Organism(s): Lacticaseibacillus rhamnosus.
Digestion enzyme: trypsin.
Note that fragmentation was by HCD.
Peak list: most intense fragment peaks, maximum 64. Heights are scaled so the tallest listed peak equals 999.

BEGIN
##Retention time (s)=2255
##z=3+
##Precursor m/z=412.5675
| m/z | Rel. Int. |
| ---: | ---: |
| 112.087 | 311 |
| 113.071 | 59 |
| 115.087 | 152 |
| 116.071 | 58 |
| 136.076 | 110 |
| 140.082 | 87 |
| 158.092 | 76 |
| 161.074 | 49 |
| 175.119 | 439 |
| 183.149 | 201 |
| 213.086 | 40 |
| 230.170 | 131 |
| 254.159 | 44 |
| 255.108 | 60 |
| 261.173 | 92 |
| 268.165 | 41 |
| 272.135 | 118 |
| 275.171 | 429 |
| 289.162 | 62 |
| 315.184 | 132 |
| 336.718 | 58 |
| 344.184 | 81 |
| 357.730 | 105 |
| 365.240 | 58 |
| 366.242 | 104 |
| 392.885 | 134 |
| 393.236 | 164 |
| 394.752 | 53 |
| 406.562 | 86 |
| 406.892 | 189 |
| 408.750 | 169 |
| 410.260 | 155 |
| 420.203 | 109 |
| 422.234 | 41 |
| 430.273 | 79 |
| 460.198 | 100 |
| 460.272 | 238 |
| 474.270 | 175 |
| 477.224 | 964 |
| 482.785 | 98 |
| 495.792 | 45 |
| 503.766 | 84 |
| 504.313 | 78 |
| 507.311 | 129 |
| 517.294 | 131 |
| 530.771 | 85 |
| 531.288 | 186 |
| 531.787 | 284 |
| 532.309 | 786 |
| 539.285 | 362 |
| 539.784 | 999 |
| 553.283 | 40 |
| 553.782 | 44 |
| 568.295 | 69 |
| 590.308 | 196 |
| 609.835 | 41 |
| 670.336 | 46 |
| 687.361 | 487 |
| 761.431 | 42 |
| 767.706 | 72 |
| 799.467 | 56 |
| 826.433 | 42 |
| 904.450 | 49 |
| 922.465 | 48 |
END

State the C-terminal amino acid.
R, arginine.

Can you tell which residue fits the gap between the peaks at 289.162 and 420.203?
They sit 131.041 apart, and that matches methionine (M) (residue mass 131.040).

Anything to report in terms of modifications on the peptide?
Yes. Modification list: a TMT 6/10/11-plex tag on the N-terminus.

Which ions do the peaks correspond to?
112.087: imm R-NH3, 136.076: imm Y, 158.092: y1-NH3, 175.119: y1, 230.170: whole tag, 254.159: RP internal, 268.165: PIG internal, 272.135: y2-NH3, 275.171: b2++, 289.162: y2, 315.184: b3-NH3++, 344.184: y6++, 365.240: a1, 393.236: b1, 406.562: prec-H2O+++, 406.892: prec-NH3+++, 408.750: b5++, 420.203: y3, 422.234: y7++, 460.198: y4-NH3, 474.270: b6++, 477.224: y4, 531.288: b7++, 532.309: b2-NH3, 590.308: y5, 670.336: y6-NH3, 687.361: y6, 799.467: b5-NH3, 826.433: y7-NH3

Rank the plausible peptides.
(tmt)-YRPIGMNR (confident, 99%)

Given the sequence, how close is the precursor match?
Computed m/z 412.5675, giving -0.1 ppm error.

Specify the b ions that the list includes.
b1, b2, b5, b6 and b7.

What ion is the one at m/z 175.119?
The peak at m/z 175.119 is assigned to y1, which represents the last residue (R), charge 1+.

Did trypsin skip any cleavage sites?
None present.